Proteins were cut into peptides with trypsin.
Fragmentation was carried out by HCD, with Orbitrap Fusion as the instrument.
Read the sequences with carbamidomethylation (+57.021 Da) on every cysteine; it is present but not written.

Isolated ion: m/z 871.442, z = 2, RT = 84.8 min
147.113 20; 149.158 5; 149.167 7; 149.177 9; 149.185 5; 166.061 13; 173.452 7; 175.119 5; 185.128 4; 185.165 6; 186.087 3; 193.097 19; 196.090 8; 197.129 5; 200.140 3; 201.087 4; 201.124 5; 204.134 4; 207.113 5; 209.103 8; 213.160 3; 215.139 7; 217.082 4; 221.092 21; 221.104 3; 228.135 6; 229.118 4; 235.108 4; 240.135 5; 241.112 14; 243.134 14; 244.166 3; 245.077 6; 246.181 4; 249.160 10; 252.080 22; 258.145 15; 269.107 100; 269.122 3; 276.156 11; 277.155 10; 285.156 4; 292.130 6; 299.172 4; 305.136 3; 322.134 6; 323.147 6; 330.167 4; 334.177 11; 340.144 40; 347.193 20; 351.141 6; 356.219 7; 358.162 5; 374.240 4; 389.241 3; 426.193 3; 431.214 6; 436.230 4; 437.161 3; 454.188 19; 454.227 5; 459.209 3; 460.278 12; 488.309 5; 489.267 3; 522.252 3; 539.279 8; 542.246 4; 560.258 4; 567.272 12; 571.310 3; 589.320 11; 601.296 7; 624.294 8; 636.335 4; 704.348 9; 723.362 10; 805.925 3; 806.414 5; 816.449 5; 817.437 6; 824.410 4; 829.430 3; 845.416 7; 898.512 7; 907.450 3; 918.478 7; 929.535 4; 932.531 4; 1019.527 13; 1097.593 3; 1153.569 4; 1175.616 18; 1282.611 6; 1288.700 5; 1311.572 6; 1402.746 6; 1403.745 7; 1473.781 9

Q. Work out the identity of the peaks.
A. 147.113 -> y1, 185.128 -> int IA, 186.087 -> int AN, 197.129 -> int TL-H2O, 200.140 -> int NL-CO, 201.087 -> int AE, 201.124 -> int VT, 209.103 -> int HA, 215.139 -> int TL, 217.082 -> int DE-CO, 228.135 -> int NL, 229.118 -> int LD, 241.112 -> a2, 243.134 -> int EI, 245.077 -> int DE, 258.145 -> y2-H2O, 269.107 -> b2, 276.156 -> y2, 285.156 -> int NLG, 299.172 -> int ANL, 322.134 -> b3-H2O, 323.147 -> int HAN, 330.167 -> y3-NH3, 340.144 -> b3, 347.193 -> y3, 358.162 -> int LDE, 426.193 -> a4, 431.214 -> int TTLD, 436.230 -> int HANL, 437.161 -> b4-NH3, 454.188 -> b4, 454.227 -> b9-H2O++, 459.209 -> int TLDE, 460.278 -> y4, 539.279 -> a5, 567.272 -> b5, 571.310 -> y5-H2O, 589.320 -> y5, 624.294 -> b6, 636.335 -> y12-NH3++, 704.348 -> y6, 723.362 -> b7, 805.925 -> y15++, 817.437 -> y7, 824.410 -> b8, 907.450 -> b9-H2O, 918.478 -> y8, 1019.527 -> y9, 1153.569 -> b11, 1175.616 -> y11, 1282.611 -> b12, 1288.700 -> y12, 1402.746 -> y13, 1403.745 -> y13 iso1, 1473.781 -> y14

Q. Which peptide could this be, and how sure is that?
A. {"MHANLGVTTLDEIAEK": "high"}